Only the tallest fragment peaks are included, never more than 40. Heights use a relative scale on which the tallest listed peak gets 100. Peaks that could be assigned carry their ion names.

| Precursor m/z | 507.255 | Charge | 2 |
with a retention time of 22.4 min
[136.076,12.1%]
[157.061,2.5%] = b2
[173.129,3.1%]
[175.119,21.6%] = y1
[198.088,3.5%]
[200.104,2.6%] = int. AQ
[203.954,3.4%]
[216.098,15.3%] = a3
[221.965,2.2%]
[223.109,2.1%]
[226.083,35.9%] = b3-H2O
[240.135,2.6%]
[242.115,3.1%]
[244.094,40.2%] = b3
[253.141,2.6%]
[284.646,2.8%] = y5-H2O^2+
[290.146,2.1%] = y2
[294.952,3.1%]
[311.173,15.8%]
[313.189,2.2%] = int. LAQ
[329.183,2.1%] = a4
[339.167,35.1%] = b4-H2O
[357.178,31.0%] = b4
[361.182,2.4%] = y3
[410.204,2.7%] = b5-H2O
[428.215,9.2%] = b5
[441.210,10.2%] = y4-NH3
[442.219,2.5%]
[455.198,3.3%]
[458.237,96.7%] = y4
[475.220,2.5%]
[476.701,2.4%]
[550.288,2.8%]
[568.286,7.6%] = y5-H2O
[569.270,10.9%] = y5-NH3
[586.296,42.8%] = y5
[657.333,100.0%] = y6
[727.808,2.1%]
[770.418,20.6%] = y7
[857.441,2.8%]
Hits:
* [Acetyl]-GGSLAQPADR - 99%
Theoretical neutral mass: 1012.4938 Da; Share of listed intensity explained: 87%; Bond coverage: 8 of 9; From protein: C-type lectin domain family 11 member A (CLEC11A, Q9Y240); Neutral mass: 1012.495 Da

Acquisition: The biological source of the sample is Homo sapiens. Proteins were digested with trypsin. Fragmentation method: HCD.